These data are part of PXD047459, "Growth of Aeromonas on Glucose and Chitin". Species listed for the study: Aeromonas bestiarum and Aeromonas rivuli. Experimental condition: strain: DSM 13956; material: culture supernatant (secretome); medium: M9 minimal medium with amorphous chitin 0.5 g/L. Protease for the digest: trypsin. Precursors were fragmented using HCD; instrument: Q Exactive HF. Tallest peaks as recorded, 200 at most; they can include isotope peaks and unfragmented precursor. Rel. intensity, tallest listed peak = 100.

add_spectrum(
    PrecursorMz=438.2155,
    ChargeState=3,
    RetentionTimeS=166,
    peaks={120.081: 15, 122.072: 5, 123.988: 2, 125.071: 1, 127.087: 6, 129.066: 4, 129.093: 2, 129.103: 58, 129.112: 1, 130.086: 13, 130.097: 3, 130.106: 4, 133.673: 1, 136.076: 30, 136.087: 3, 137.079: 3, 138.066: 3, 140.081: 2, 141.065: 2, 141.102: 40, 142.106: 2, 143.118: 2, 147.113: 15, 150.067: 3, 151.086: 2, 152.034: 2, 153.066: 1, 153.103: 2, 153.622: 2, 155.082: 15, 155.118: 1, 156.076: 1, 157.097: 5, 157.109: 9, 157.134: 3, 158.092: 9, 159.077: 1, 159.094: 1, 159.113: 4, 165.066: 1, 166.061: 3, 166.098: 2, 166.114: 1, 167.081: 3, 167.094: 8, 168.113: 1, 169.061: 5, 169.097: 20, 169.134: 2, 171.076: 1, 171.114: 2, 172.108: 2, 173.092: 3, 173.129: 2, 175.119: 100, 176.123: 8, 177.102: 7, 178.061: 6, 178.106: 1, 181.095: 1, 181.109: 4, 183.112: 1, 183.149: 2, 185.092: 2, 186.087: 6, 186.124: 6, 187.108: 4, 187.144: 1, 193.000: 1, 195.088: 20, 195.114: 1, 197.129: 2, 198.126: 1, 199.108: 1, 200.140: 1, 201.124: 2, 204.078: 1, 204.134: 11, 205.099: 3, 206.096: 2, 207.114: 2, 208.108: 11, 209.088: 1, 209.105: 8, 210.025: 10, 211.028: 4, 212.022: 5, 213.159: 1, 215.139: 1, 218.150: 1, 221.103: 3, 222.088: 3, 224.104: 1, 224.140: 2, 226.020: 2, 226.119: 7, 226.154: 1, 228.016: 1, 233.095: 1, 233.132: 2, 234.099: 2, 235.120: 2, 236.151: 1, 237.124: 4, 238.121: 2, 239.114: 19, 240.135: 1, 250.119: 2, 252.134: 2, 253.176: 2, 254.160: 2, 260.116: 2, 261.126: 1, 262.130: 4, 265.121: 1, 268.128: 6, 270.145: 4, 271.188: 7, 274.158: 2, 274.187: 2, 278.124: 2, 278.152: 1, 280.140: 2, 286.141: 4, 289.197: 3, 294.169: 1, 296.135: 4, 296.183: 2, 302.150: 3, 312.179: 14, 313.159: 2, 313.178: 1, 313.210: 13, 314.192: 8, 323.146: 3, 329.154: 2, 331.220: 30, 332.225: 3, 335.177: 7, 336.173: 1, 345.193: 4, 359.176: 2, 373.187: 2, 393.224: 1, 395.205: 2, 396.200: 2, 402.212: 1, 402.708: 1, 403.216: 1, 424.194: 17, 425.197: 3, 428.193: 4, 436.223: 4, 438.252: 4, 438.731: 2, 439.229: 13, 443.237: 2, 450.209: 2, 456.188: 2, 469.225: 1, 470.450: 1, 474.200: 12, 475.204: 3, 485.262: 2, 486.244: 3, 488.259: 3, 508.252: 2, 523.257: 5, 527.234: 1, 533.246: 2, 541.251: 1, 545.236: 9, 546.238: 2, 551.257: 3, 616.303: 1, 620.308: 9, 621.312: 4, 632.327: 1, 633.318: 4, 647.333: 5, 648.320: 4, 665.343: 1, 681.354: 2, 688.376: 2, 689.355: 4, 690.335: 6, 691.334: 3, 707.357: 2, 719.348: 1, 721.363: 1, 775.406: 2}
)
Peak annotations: 147.113 y1 +K | 204.134 y2 +G | 335.177 y3 +M | 436.223 y4 +T | 523.257 y5 +S | 262.130 y5^2 | 620.308 y6 +P | 721.363 y7 +T | 239.114 b2 +TH | 296.135 b3 +G | 424.194 b4 +Q | 261.126 b5^2 +P | 129.103 y1-18 | 130.086 y1-17 | 186.124 y2-18 | 187.108 y2-17 | 221.103 b2-18 | 278.124 b3-18 | 396.200 a4 | 425.197 b4 13C | 621.312 y6 13C
Call: THGQPATPSTMGK (strong)
Modified residues: none; Formula: C54H89N17O19S; Matched intensity: 20%; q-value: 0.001; Observed mass: 1311.625 Da; Residues the ladder does not order: T1-H2